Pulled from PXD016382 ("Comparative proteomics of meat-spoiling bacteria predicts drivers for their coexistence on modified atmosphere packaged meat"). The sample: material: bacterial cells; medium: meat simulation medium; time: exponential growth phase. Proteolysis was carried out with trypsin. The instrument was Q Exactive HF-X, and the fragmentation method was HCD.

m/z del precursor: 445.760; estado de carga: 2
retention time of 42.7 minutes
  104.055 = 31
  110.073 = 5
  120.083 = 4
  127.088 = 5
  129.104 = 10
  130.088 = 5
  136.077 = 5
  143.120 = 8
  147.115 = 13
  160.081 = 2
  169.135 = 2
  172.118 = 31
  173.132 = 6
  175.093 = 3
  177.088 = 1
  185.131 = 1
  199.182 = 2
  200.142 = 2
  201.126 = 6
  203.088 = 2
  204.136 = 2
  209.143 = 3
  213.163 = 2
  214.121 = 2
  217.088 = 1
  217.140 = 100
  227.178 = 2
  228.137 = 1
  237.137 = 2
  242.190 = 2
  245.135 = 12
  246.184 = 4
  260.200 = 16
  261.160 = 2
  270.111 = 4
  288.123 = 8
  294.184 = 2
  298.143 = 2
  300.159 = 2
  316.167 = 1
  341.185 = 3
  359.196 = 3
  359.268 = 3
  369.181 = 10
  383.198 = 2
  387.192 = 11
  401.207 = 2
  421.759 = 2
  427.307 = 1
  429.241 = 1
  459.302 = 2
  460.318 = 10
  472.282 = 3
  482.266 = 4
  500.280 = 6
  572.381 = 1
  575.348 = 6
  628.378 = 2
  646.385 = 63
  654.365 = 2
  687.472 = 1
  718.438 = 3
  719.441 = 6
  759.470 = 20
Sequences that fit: {"MIADTVLK": "high, 99%"}
Elemental formula: C39H71N9O12S; Theoretical neutral mass: 889.4943 Da; Explained intensity: 70%; Bond coverage: 7 of 7; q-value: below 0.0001; Protein: Large ribosomal subunit protein uL1 (rplA, A0ABP2BBC7); Position in protein: 192-199; Neutral mass: 889.505 Da
Explained peaks:
  104.055 = 31 "immonium M"
  110.073 = 5 "n/a"
  120.083 = 4 "n/a"
  127.088 = 5 "n/a"
  129.104 = 10 "y1-18"
  130.088 = 5 "y1-17"
  136.077 = 5 "n/a"
  143.120 = 8 "n/a"
  147.115 = 13 "y1"
  160.081 = 2 "n/a"
  169.135 = 2 "n/a"
  172.118 = 31 "n/a"
  173.132 = 6 "int TV-28"
  175.093 = 3 "n/a"
  177.088 = 1 "n/a"
  185.131 = 1 "int IA"
  199.182 = 2 "n/a"
  200.142 = 2 "n/a"
  201.126 = 6 "int TV"
  203.088 = 2 "n/a"
  204.136 = 2 "n/a"
  209.143 = 3 "n/a"
  213.163 = 2 "int VL"
  214.121 = 2 "n/a"
  217.088 = 1 "n/a"
  217.140 = 100 "a2"
  227.178 = 2 "n/a"
  228.137 = 1 "n/a"
  237.137 = 2 "n/a"
  242.190 = 2 "y2-18"
  245.135 = 12 "b2"
  246.184 = 4 "n/a"
  260.200 = 16 "y2"
  261.160 = 2 "n/a"
  270.111 = 4 "int ADT-18"
  288.123 = 8 "int ADT"
  294.184 = 2 "n/a"
  298.143 = 2 "n/a"
  300.159 = 2 "int IAD"
  316.167 = 1 "n/a"
  341.185 = 3 "n/a"
  359.196 = 3 "n/a"
  359.268 = 3 "y3"
  369.181 = 10 "n/a"
  383.198 = 2 "n/a"
  387.192 = 11 "int ADTV"
  401.207 = 2 "int IADT"
  421.759 = 2 "n/a"
  427.307 = 1 "n/a"
  429.241 = 1 "int DTVL"
  459.302 = 2 "n/a"
  460.318 = 10 "y4"
  472.282 = 3 "n/a"
  482.266 = 4 "n/a"
  500.280 = 6 "n/a"
  572.381 = 1 "n/a"
  575.348 = 6 "y5"
  628.378 = 2 "y6-18"
  646.385 = 63 "y6"
  654.365 = 2 "n/a"
  687.472 = 1 "n/a"
  718.438 = 3 "n/a"
  719.441 = 6 "n/a"
  759.470 = 20 "y7"